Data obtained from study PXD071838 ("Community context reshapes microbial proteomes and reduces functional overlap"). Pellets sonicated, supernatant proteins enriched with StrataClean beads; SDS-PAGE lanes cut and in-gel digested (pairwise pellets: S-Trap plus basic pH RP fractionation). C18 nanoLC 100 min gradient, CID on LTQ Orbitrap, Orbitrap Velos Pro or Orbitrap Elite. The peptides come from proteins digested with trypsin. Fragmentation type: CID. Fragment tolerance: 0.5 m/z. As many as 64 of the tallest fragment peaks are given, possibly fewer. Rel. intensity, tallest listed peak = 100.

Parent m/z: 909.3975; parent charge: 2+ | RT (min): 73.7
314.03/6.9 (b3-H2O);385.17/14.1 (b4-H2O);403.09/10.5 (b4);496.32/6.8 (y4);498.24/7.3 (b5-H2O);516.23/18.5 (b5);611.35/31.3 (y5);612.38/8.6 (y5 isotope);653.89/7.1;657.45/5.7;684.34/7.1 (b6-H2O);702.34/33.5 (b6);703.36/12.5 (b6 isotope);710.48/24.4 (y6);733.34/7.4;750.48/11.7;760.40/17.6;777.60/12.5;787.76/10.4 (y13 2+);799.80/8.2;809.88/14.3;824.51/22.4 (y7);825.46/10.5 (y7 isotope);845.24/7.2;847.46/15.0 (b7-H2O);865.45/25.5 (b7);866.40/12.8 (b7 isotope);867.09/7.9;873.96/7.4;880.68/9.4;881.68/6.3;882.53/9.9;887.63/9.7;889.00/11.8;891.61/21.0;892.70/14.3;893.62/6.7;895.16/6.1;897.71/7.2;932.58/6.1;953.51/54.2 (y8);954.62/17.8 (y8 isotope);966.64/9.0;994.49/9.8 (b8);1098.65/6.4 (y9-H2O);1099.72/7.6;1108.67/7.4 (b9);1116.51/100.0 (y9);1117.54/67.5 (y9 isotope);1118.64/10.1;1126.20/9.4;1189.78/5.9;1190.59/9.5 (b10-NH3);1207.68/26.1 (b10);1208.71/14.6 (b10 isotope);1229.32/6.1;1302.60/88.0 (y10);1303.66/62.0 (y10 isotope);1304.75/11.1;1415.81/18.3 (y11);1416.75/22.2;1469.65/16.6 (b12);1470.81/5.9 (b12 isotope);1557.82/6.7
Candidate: DESALWYENVDFSDK (99%)
Modifications: none
Elemental formula: C81H112N18O30
Theoretical neutral mass: 1816.7792 Da
Error: +0.7 ppm
Share of listed intensity explained: 72%
Bond coverage: 10 of 14
Protein's organism: Butyrivibrio fibrisolvens
Order taken from the database: D1-E2, S3-A4, S13-K15